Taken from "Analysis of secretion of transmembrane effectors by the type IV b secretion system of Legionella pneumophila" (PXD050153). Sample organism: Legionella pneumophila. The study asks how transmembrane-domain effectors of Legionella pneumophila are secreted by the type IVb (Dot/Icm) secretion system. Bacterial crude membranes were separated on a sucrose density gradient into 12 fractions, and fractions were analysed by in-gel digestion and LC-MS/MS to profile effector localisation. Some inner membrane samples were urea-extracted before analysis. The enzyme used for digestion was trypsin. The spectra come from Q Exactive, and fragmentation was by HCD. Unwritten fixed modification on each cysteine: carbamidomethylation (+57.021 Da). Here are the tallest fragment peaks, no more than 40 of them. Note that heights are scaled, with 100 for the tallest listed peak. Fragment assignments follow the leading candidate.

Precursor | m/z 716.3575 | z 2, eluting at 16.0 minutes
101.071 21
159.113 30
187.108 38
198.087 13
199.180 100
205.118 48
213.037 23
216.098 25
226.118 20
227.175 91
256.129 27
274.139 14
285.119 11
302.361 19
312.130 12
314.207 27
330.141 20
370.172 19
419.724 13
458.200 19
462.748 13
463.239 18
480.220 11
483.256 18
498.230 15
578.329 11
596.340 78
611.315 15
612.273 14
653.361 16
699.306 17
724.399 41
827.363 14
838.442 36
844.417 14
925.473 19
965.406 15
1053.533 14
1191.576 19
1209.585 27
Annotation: 101.071 Q immonium; 187.108 y2-H2O+; 198.087 int. SQ-H2O; 199.180 a2+; 205.118 y2+; 216.098 int. SQ; 226.118 int. PQ; 227.175 b2+; 274.139 y3-H2O+; 312.130 int. NSQ-H2O; 314.207 b3+; 330.141 int. NSQ; 370.172 int. SGPQ; 578.329 b6-H2O+; 596.340 b6+; 653.361 b7+; 724.399 b8+; 838.442 b9+; 925.473 b10+; 1053.533 b11+; 1209.585 b13-H2O+
ID: IISGPQGANSQSSVS (confidence 99%)
Mods: none
Molecular formula: C58H98N18O24
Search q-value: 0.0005
Taxon: Legionella pneumophila
Precursor neutral mass: 1430.700 Da
Peptide ends: one end was not made by the enzyme
Residues the ladder does not order: G4-Q6, V14-S15